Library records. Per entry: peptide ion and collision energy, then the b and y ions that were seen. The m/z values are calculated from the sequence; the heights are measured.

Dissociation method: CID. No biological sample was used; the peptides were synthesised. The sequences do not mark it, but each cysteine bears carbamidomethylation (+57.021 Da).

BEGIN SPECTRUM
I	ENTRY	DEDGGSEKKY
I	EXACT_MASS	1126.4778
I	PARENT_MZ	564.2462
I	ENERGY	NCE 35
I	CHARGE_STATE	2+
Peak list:
> m=506.733;h=1.00 y9 2+
> m=473.709;h=0.80 b9 2+
> m=438.271;h=0.65 y3
> m=768.389;h=0.62 y7
> m=442.211;h=0.53 y8 2+
> m=883.416;h=0.38 y8
> m=360.104;h=0.36 b3
> m=474.147;h=0.35 b5
> m=946.411;h=0.35 b9
> m=384.698;h=0.26 y7 2+
> m=182.081;h=0.24 y1
> m=690.221;h=0.22 b7
> m=711.367;h=0.16 y6
> m=310.176;h=0.15 y2
> m=654.346;h=0.15 y5
> m=818.316;h=0.13 b8
> m=245.077;h=0.10 b2
> m=417.125;h=0.08 b4
END SPECTRUM

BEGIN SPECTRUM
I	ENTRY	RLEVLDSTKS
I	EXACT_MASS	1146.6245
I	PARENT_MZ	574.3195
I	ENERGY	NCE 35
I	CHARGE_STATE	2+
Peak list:
> m=726.414;h=1.00 b6
> m=914.494;h=0.97 b8
> m=422.225;h=0.47 y4
> m=813.446;h=0.24 b7
> m=521.798;h=0.21 b9 2+
> m=611.388;h=0.20 b5
> m=498.303;h=0.18 b4
> m=399.235;h=0.14 b3
> m=537.251;h=0.14 y5
> m=234.145;h=0.11 y2
> m=878.447;h=0.09 y8
> m=749.404;h=0.05 y7
> m=335.193;h=0.03 y3
> m=439.727;h=0.03 y8 2+
> m=650.336;h=0.03 y6
> m=270.192;h=0.02 b2
> m=457.751;h=0.02 b8 2+
> m=496.269;h=0.02 y9 2+
> m=991.531;h=0.02 y9
> m=269.129;h=0.01 y5 2+
> m=306.197;h=0.01 b5 2+
END SPECTRUM

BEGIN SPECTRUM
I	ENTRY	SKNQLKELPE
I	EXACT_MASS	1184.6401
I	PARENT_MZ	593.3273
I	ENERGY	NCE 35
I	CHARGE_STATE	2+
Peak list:
> m=941.541;h=1.00 b8
> m=245.113;h=0.78 y2
> m=970.520;h=0.16 y8
> m=519.801;h=0.15 b9 2+
> m=615.335;h=0.12 y5
> m=571.320;h=0.08 b5
> m=699.415;h=0.08 b6
> m=728.419;h=0.08 y6
> m=358.197;h=0.07 y3
> m=216.134;h=0.06 b2
> m=828.457;h=0.05 b7
> m=471.274;h=0.04 b8 2+
> m=856.477;h=0.04 y7
> m=330.177;h=0.02 b3
> m=458.236;h=0.02 b4
> m=549.811;h=0.02 y9 2+
> m=487.240;h=0.01 y4
END SPECTRUM

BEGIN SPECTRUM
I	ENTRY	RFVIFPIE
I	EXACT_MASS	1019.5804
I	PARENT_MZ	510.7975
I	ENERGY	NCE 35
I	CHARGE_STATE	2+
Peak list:
> m=663.398;h=1.00 b5
> m=358.197;h=0.87 y3
> m=873.535;h=0.66 b7
> m=380.729;h=0.53 b6 2+
> m=437.271;h=0.37 b7 2+
> m=505.266;h=0.26 y4
> m=516.329;h=0.16 b4
> m=148.060;h=0.09 y1
> m=261.145;h=0.06 y2
> m=403.245;h=0.05 b3
> m=618.350;h=0.03 y5
> m=760.450;h=0.03 b6
END SPECTRUM

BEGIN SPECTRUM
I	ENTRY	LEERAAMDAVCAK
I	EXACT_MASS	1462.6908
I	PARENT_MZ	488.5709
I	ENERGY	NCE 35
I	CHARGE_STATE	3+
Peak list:
> m=611.289;h=1.00 y11 2+
> m=477.249;h=0.44 y4
> m=663.313;h=0.42 y6
> m=675.811;h=0.39 y12 2+
> m=458.713;h=0.33 b8 2+
> m=548.286;h=0.24 y5
> m=670.352;h=0.21 b6
> m=401.200;h=0.18 b7 2+
> m=243.134;h=0.17 b2
> m=335.680;h=0.12 b6 2+
> m=378.181;h=0.12 y3
> m=397.680;h=0.11 y7 2+
> m=794.354;h=0.08 y7
> m=801.392;h=0.07 b7
> m=546.768;h=0.06 y10 2+
> m=332.160;h=0.05 y6 2+
> m=659.300;h=0.04 b12 2+
> m=274.647;h=0.03 y5 2+
> m=543.766;h=0.03 b10 2+
> m=147.113;h=0.02 y1
> m=300.161;h=0.02 b5 2+
> m=372.177;h=0.02 b3
> m=433.199;h=0.02 y8 2+
> m=528.278;h=0.02 b4
> m=599.315;h=0.02 b5
> m=623.781;h=0.02 b11 2+
> m=916.419;h=0.02 b8
> m=239.128;h=0.01 y4 2+
> m=987.456;h=0.01 b9
END SPECTRUM